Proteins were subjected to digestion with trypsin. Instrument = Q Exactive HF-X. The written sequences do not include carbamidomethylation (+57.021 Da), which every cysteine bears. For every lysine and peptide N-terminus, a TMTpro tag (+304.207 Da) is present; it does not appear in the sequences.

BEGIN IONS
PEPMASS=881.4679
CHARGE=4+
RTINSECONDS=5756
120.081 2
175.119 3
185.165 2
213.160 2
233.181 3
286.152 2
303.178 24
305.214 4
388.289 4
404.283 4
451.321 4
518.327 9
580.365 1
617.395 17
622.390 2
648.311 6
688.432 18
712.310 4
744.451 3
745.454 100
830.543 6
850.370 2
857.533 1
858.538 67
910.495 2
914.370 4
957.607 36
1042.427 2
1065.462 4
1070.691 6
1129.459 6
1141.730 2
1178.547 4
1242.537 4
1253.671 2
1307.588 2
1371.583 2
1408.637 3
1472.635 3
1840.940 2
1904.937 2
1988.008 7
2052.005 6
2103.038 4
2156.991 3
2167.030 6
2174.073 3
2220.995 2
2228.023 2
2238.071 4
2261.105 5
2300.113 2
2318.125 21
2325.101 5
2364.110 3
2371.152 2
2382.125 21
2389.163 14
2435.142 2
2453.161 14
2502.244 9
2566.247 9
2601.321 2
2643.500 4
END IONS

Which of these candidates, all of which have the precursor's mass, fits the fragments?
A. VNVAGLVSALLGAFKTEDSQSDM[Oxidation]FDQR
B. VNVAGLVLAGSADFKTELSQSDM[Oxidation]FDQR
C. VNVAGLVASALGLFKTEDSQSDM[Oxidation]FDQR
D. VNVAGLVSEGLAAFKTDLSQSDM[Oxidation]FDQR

Option B, VNVAGLVLAGSADFKTELSQSDM[Oxidation]FDQR. b and y ions matched in the spectrum: 14 for A, 26 for B, 15 for C and 15 for D.

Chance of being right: 99%
Interpreted peaks:
- imm. F, 120.081
- y1, 175.119
- int. LV-CO, 185.165
- int. LV, 213.160
- y2-NH3, 286.152
- y2, 303.178
- cleaved tag, 305.214
- b1, 404.283
- b2, 518.327
- b3, 617.395
- y5-CH4SO, 648.311
- b4, 688.432
- y5, 712.310
- b5, 745.454
- a6, 830.543
- y7-CH4SO, 850.370
- b6, 858.538
- y7, 914.370
- b7, 957.607
- y8, 1042.427
- y9-CH4SO, 1065.462
- b8, 1070.691
- y9, 1129.459
- b9, 1141.730
- y10-CH4SO, 1178.547
- y10, 1242.537
- y11-CH4SO, 1307.588
- y11, 1371.583
- y12-CH4SO, 1408.637
- y12, 1472.635
- y13-CH4SO, 1840.940
- y13, 1904.937
- y14-CH4SO, 1988.008
- y14, 2052.005
- y15-CH4SO, 2103.038
- y15, 2167.030
- y16-CH4SO, 2174.073
- y16, 2238.071
- y17-CH4SO, 2261.105
- y18-CH4SO, 2318.125
- y17, 2325.101
- y18-H2O, 2364.110
- y18, 2382.125
- y19-CH4SO, 2389.163
- y19-H2O, 2435.142
- y19, 2453.161
- y20-CH4SO, 2502.244
- y20, 2566.247
- y21-CH4SO, 2601.321